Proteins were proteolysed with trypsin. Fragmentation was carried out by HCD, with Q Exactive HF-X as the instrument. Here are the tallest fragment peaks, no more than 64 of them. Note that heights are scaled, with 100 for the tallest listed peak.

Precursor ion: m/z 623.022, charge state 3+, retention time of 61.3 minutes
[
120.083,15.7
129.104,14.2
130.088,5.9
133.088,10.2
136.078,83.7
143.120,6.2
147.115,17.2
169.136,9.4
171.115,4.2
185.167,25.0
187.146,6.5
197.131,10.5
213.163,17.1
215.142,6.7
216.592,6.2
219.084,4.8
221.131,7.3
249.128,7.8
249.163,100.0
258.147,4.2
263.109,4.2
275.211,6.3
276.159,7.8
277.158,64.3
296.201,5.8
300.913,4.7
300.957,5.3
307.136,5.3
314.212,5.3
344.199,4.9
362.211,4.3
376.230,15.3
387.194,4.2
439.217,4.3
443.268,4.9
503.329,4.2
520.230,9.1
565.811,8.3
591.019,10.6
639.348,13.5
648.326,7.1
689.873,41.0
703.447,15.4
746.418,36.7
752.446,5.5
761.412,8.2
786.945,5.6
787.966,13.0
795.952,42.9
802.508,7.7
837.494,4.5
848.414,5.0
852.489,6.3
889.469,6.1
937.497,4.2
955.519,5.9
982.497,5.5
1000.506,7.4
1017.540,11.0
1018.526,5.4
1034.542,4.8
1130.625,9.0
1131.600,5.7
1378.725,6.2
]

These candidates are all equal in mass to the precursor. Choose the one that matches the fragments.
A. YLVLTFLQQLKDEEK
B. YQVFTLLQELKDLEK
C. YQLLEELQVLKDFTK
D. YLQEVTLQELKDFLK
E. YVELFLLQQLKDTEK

A, sequence YLVLTFLQQLKDEEK. Matching b and y ions: 17 for A, 3 for B, 4 for C, 4 for D and 3 for E.

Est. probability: 0.99
Fragment matches: a2 249.163, Y immonium 136.078, b2 277.158, y13++ 795.952, y11++ 689.873, y12++ 746.418, LV-CO internal 185.167, y1 147.115, LV internal 213.163, F immonium 120.083, b3 376.230, y1-H2O 129.104, y10++ 639.348, y8 1017.540, LT-H2O internal 197.131, y4 520.230, y9 1130.625, y9++ 565.811, y6 761.412, y2 276.159, TF internal 249.128, y8-NH3 1000.506, TF-CO internal 221.131, y5 648.326, LT internal 215.142, LT-CO internal 187.146, y14++ 852.489, y11 1378.725, y7 889.469, y1-NH3 130.088, VLT-H2O internal 296.201, y13-H2O++ 786.945, VLT internal 314.212, LTF-H2O internal 344.199, LTF internal 362.211, y3-H2O 387.194, y2-H2O 258.147